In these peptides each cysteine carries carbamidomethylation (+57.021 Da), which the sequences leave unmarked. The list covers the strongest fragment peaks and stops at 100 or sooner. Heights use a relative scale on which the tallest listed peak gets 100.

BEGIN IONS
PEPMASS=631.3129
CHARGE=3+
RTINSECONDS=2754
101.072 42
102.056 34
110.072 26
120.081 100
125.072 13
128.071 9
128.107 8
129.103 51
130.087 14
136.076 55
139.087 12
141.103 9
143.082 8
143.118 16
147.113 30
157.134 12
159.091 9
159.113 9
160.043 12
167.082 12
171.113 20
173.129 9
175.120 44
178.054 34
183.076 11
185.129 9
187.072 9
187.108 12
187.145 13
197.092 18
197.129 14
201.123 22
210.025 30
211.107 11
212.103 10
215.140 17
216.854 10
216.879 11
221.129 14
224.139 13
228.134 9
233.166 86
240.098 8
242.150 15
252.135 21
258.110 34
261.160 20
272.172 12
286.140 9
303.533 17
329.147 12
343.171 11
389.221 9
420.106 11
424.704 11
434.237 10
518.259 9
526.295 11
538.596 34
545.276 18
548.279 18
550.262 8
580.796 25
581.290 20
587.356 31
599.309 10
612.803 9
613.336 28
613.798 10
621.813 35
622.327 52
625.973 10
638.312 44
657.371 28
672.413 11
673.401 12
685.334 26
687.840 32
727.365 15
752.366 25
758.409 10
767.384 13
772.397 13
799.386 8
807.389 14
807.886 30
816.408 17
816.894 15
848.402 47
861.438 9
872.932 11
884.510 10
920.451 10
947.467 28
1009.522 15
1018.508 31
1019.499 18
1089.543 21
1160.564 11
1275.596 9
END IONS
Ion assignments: y1 175.120, y4 434.237, y5 548.279, y6 685.334, y6²⁺ 343.171, y7 848.402, y7²⁺ 424.704, y8 947.467, y9 1018.508, y10 1089.543, y10²⁺ 545.276, y11 1160.564, y11²⁺ 580.796, y12 1275.596, y12²⁺ 638.312, y13²⁺ 687.840, y14²⁺ 752.366, y15²⁺ 816.408, y16²⁺ 872.932, b2 261.160, b3 389.221, b4 518.259, y15-H2O²⁺ 807.389, y15-NH3²⁺ 807.886, b5-H2O 599.309, a2 233.166, AA internal 143.082, AV-CO internal 143.118, AV internal 171.113, DA internal 187.072, QE-H2O internal 240.098, LQ internal 242.150, QE internal 258.110, VDA internal 286.140, DAAA internal 329.147, imm Q 101.072, imm E 102.056, imm H 110.072, imm F 120.081, imm Y 136.076
Proposed sequence: FLQEVDAAAVYHNASTR, high
PTMs: none | Chemical formula: C83H126N24O27 | Monoisotopic mass: 1890.9224 Da | Mass error: -2.9 ppm | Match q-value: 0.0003 | Residues whose order the peaks leave open: A14-T16

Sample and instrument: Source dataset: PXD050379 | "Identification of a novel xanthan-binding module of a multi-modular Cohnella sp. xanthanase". In terms of species, the sample is from Cohnella sp. Culture supernatants in LDS buffer, short NuPAGE run, in-gel trypsin digestion; nanoLC C18 110 min gradient on Q Exactive HF-X, positive DDA HCD; MaxQuant LFQ. Experimental condition: strain: 56 VKM B-36720; genome: JAZDQE000000000; material: culture supernatant (secretome); extract: in-gel tryptic digest. Proteolysis was carried out with trypsin. Tandem mass spectra were obtained by HCD.